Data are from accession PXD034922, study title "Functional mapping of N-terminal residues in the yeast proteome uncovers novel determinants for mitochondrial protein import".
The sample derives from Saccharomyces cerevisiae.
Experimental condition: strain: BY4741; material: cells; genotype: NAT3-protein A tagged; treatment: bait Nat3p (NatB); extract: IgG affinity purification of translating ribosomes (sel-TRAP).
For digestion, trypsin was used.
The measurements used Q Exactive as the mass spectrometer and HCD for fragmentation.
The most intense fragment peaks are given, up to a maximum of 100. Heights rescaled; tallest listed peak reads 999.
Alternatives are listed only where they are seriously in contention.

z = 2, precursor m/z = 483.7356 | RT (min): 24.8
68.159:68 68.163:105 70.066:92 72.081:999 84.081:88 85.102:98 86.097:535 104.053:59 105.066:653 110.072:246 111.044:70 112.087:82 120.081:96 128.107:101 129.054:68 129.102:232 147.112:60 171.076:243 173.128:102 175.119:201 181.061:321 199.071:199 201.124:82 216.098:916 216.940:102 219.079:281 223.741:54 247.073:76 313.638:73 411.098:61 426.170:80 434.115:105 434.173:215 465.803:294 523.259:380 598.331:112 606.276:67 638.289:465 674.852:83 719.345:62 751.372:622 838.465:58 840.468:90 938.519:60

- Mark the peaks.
  175.119,y1 +R
523.259,y4 +NSF
638.289,y5 +D
751.372,y6 +L
216.098,b2 +SQ
199.071,b2-NH3
86.097,imm(L/I)
112.087,imm(R-NH3)
120.081,imm(F)

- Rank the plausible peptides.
  SQLDNSFR - almost certain

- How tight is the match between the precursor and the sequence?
  Against the calculated m/z of 483.7356, the error is 0.0 ppm.

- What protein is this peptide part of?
  WD repeat-containing protein YMR102C (YMR102C, Q03177), residues 436 to 443.

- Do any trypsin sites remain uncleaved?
  Count: 0.